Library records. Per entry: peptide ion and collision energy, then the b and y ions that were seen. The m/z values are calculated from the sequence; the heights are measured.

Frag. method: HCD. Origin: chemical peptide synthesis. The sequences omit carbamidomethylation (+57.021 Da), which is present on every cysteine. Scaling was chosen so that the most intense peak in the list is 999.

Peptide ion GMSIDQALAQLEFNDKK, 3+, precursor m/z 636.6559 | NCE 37
147.113 290 y1
189.069 999 b2
275.208 729 y2
276.101 490 b3
326.177 60 y5(2+)
389.185 20 b4
390.235 160 y3
447.240 20 y7(2+)
504.278 450 y4
511.269 30 y8(2+)
546.788 100 y9(2+)
603.330 70 y10(2+)
638.848 100 y11(2+)
651.346 769 y5
702.878 30 y12(2+)
703.308 40 b7
760.391 140 y13(2+)
780.389 689 y6
860.449 20 y15(2+)
893.473 699 y7
1021.531 300 y8
1092.568 979 y9
1205.652 450 y10
1276.690 300 y11
1404.748 20 y12
1519.775 50 y13

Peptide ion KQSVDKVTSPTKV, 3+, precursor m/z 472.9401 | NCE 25
118.086 213 y1
246.181 186 y2
343.695 107 b6(2+)
366.219 133 y7(2+)
393.229 639 b7(2+)
430.266 147 y8(2+)
443.261 93 b4
443.753 173 b8(2+)
444.282 320 y4
487.269 186 b9(2+)
531.314 493 y5
558.288 386 b5
580.830 493 y11(2+)
586.320 453 b11(2+)
632.361 999 y6
644.859 493 y12(2+)
650.367 373 b12(2+)
686.383 400 b6
731.430 120 y7

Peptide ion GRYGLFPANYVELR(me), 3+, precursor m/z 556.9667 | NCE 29
189.135 120 y1
265.668 20 y4(2+)
302.219 130 y2
347.200 10 y5(2+)
347.687 50 b6(2+)
396.214 170 b7(2+)
431.261 400 y3
431.732 50 b8(2+)
434.215 30 b4
488.267 300 y8(2+)
530.330 589 y4
547.299 290 b5
570.285 90 b10(2+)
693.393 340 y5
694.367 999 b6
728.385 20 y12(2+)
791.420 20 b7
807.436 480 y6
862.457 210 b8
878.473 190 y7
975.526 150 y8
976.500 270 b9
1139.563 40 b10

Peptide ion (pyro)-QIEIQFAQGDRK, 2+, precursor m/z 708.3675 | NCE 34
147.113 170 y1
225.123 400 b2
303.214 400 y2
354.166 749 b3
411.217 50 y7(2+)
418.241 150 y3
467.250 440 b4
475.262 509 y4
531.788 80 y9(2+)
595.309 150 b5
596.309 50 y10(2+)
603.321 370 y5
674.358 769 y6
742.377 160 b6
821.426 999 y7
949.485 679 y8
1062.569 140 y9

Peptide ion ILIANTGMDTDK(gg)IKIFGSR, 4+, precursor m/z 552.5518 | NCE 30
175.119 40 y1
227.175 659 b2
262.151 20 y2
319.172 100 y3
340.259 60 b3
354.214 50 y6(2+)
410.756 20 y7(2+)
411.297 20 b4
466.241 250 y4
508.933 30 y12(3+)
525.340 40 b5
527.940 20 y13(3+)
531.825 150 y8(2+)
561.622 80 y14(3+)
579.325 210 y5
581.322 10 b15(3+)
589.338 200 y9(2+)
599.637 60 y15(3+)
623.316 80 y16(3+)
626.387 10 b6
639.862 460 y10(2+)
661.011 90 y17(3+)
678.363 20 b18(3+)
683.409 40 b7
697.375 999 y11(2+)
698.705 30 y18(3+)
707.420 170 y6
762.896 539 y12(2+)
791.406 929 y13(2+)
820.504 60 y7
841.930 440 y14(2+)
898.952 430 y15(2+)
934.470 480 y16(2+)
1062.642 30 y8
1177.669 20 y9
1278.716 10 y10
1393.743 20 y11

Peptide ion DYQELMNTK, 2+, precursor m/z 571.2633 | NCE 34
147.113 639 y1
248.160 619 y2
279.098 410 b2
362.203 879 y3
407.156 190 b3
493.244 999 y4
536.199 150 b4
606.328 819 y5
735.371 809 y6
863.429 340 y7